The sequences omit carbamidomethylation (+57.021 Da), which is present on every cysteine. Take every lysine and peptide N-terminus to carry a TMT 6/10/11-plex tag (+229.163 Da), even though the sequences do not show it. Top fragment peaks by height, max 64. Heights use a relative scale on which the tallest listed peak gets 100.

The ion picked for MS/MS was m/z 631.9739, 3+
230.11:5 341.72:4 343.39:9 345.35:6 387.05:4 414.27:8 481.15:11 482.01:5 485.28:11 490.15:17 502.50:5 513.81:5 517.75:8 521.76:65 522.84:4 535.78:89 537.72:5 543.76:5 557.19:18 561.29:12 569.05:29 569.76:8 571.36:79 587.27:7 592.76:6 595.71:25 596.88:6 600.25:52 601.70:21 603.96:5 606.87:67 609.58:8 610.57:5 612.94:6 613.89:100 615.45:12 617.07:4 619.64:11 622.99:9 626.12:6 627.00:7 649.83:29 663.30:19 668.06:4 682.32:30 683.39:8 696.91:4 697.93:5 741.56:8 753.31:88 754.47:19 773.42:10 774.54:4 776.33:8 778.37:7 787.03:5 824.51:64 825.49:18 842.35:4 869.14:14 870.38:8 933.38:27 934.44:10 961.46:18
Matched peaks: b7^2+ = 535.78, y6 = 753.31, b8^2+ = 571.36, b9^2+ = 606.87, y7 = 824.51, y5 = 682.32, b6 = 933.38, b10^2+ = 663.30, y6 iso1 = 754.47, y8 = 961.46, y7 iso1 = 825.49, y9^2+ = 561.29, b3 = 485.28, y8^2+ = 481.15, b5 = 773.42, b6 iso1 = 934.44, b2 = 414.27, y13^2+ = 776.33, y5 iso1 = 683.39, b12^2+ = 787.03, y5^2+ = 341.72, b5 iso1 = 774.54
Candidate: IAAQCCHAALSCFR (confidence 0.99)
Molecular formula: C76[13C]4H129N24[15N]O22S3
Monoisotopic mass: 1892.9011 Da
Precursor error: -0.6 ppm
Share of listed intensity explained: 52%
Cleavages seen: 10 of 13
Organism: Saccharomyces cerevisiae

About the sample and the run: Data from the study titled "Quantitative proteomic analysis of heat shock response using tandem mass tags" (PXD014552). Material from Saccharomyces cerevisiae was analysed. Sample conditions: run type: fraction series; method: TMT 2-plex, multinotch SPS-MS3, Orbitrap Fusion; fraction: super-fraction 6. Expect fragment mass errors of up to 0.5 m/z.